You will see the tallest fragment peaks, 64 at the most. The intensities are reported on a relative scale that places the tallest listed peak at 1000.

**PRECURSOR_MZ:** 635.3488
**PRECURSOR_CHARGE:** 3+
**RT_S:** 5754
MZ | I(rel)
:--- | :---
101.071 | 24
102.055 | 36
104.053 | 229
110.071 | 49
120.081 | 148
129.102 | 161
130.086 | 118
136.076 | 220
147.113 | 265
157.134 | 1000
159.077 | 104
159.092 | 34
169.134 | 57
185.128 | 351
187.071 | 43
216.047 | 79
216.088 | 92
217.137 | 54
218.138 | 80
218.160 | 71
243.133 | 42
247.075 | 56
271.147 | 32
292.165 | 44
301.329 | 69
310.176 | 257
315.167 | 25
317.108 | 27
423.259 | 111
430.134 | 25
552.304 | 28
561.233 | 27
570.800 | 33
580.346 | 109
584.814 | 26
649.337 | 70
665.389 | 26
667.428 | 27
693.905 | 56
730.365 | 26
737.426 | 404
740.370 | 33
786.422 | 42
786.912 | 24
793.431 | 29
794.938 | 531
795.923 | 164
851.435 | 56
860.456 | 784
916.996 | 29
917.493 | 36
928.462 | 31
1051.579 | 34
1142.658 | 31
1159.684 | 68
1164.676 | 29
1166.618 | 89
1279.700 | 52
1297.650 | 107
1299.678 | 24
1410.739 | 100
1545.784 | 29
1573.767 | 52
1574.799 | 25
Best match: ALMDSNLPRLQLELYK
Reliability: 0.99
Modifications: none
Formula: C85H142N22O25S
Calculated monoisotopic mass: 1903.0237 Da
Error: +0.4 ppm
Share of listed intensity explained: 72%
Backbone bonds with an ion: 11 of 15
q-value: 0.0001
Peak assignments:
mz,ion
101.071,Q immonium
102.055,E immonium
104.053,M immonium
129.102,y1-H2O
130.086,y1-NH3
136.076,Y immonium
147.113,y1
157.134,a2
185.128,b2
243.133,int LE
247.075,int MD
292.165,y2-H2O
310.176,y2
315.167,int SNL
317.108,int DSN
423.259,y3
552.304,y4
580.346,y9 2+
665.389,y5
693.905,y11 2+
737.426,y12 2+
786.422,y13-NH3 2+
794.938,y13 2+
860.456,y14 2+
916.996,y15 2+
917.493,y15 2+ isotope
1142.658,y9-NH3
1159.684,y9

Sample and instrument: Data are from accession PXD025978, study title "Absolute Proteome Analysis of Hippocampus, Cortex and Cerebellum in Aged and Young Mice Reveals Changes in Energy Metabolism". The origin of the sample is Mus musculus. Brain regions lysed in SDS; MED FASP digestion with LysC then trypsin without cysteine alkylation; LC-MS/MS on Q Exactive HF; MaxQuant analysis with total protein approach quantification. The sample: strain: C57BL/10J; extract: SDS lysate, MED FASP LysC and trypsin digest. The proteins were cleaved with trypsin. The spectra come from Q Exactive HF, and fragmentation was by HCD.